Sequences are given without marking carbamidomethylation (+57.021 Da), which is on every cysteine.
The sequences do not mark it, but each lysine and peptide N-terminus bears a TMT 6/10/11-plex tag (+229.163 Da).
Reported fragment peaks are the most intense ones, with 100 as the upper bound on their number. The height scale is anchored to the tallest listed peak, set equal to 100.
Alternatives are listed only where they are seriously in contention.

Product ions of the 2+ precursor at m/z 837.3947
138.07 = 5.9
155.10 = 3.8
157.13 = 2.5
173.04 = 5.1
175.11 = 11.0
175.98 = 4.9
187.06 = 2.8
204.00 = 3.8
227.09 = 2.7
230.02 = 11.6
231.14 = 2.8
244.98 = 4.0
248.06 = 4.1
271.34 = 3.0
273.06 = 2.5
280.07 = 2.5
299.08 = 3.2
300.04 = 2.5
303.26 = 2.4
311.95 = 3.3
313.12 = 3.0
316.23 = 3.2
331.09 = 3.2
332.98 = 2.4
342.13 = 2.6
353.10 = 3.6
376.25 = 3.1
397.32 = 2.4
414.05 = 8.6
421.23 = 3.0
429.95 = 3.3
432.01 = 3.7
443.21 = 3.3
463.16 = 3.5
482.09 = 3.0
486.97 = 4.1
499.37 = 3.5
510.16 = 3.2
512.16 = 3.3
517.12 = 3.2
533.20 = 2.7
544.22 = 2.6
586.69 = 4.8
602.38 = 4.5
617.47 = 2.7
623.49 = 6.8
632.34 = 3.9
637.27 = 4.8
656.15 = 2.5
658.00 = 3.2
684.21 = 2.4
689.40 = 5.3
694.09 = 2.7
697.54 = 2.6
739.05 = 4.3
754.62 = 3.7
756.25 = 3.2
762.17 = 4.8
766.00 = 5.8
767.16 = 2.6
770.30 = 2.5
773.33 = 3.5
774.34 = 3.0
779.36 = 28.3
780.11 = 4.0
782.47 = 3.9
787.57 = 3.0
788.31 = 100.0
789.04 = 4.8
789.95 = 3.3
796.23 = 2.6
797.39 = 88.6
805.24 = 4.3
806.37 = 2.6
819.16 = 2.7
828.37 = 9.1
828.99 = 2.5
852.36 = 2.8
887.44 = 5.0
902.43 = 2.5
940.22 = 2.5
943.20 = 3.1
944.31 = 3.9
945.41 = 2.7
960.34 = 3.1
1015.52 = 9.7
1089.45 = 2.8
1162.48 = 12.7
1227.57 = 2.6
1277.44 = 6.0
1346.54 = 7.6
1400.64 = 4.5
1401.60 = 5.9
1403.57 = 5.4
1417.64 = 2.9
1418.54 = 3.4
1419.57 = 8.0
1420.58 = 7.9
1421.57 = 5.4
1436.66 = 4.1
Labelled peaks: y10 (1162.48), y1 (175.11), y9 or b7-H3PO4 (1015.52), parent-H2O(2+) (828.37), b2-H3PO4 (414.05), b11-H3PO4 (1401.60), b4-H3PO4 (689.40), y8 (887.44), b2 (512.16), b8 (1227.57), y5-NH3 (544.22), b6-H3PO4 (902.43), y1-H2O (157.13)
Possible peptides: {"S(ph)DFQVNLNNASR": "high"}
Precursor mass error: -1.5 ppm
Share of listed intensity explained: 13%
Bond coverage: 4 of 11
Species: Homo sapiens
Order taken from the database: S1-D2, F3-Q4, V5-N8, N9-S11

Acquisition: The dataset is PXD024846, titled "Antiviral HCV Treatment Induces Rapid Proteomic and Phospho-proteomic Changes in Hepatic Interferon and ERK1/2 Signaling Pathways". The sample analysed here came from Homo sapiens. Sample details: material: liver biopsy; clinical group: chronic hepatitis C virus infection; treatment: before and after direct-acting antiviral therapy mixed in TMT plex. Acquired on Orbitrap Fusion. MS2 resolution: low (0.5 m/z tolerance).